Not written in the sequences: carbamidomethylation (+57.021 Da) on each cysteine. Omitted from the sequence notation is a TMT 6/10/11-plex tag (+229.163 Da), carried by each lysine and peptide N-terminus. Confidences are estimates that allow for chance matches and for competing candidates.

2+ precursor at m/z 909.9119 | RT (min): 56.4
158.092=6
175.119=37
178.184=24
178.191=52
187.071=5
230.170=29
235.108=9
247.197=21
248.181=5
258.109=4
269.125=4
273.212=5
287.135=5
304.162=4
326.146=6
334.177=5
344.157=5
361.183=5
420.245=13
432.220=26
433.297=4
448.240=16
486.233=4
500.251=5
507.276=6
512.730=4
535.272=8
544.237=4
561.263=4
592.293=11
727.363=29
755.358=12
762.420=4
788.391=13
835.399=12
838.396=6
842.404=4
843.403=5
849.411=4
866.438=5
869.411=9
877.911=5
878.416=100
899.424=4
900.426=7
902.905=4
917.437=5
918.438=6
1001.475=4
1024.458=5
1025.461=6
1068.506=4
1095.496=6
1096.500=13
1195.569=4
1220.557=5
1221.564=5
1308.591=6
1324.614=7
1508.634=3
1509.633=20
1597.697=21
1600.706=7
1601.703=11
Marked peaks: 175.12 y1, 304.16 y2, 361.18 y3, 432.22 y4, 561.26 y5, 788.39 y8, 917.44 y9, 448.24 b1, 535.27 b2, 592.29 b3, 755.36 b4, 158.09 y1-NH3, 287.14 y2-NH3, 344.16 y3-NH3, 544.24 y5-NH3, 899.42 y9-H2O, 1220.56 y12-CH4SO, 838.40 b5-CH4SO, 1024.46 b7-CH4SO, 1095.50 b8-CH4SO, 420.25 a1, 507.28 a2, 727.36 a4, 877.91 precursor-CH4SO^2, 258.11 int. EGA, 230.17 whole tag, 918.44 y9 isotope, 1025.46 b7-CH4SO isotope, 1221.56 y12-CH4SO isotope
Call: W[+31.9898]SGYM[+15.9949]EGAVEAGER
P(correct): 0.90
Next best: n/a
Precursor mass error: -0.0 ppm; Share of listed intensity explained: 41%; Cleavages seen: 11 of 13; Order not fixed by the main ion series: G7-V9

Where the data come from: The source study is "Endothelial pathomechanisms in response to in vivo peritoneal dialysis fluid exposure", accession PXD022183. Source species: Homo sapiens. The protease here was trypsin. The fragmentation method was HCD, and the measurements were made on Q Exactive.